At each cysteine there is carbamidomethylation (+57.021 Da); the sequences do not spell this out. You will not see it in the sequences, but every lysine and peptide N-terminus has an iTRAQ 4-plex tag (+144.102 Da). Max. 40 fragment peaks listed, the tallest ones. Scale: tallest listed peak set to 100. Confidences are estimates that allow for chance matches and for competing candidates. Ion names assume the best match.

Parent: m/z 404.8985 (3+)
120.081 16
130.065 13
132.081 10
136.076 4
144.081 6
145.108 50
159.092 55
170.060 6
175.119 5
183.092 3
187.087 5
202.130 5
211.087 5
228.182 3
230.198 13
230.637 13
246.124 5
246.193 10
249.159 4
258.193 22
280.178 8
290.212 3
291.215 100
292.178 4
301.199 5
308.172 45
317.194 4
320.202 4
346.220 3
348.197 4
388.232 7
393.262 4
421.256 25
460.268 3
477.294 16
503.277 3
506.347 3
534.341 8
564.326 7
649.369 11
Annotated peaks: [(291.215, "y1"), (159.092, "imm W"), (145.108, "whole tag"), (308.172, "b1"), (421.256, "b2"), (477.294, "y2"), (230.637, "y2-NH3^2"), (649.369, "b4"), (280.178, "a1"), (534.341, "b3"), (564.326, "y3"), (393.262, "a2"), (136.076, "imm Y"), (506.347, "a3"), (460.268, "y2-NH3")]
Ranked matches: {"YILDSWK": 0.99}
PTMs: only the fixed ones
Error: -4.7 ppm
Matched intensity: 68%
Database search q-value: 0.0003
From protein: Immunity related GTPase cinema (Irgc, D3Z720)
Order not shown by the fragments: none

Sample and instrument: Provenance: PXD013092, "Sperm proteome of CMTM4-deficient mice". Organism of origin: Mus musculus. The protease here was trypsin. MS instrument: Q Exactive.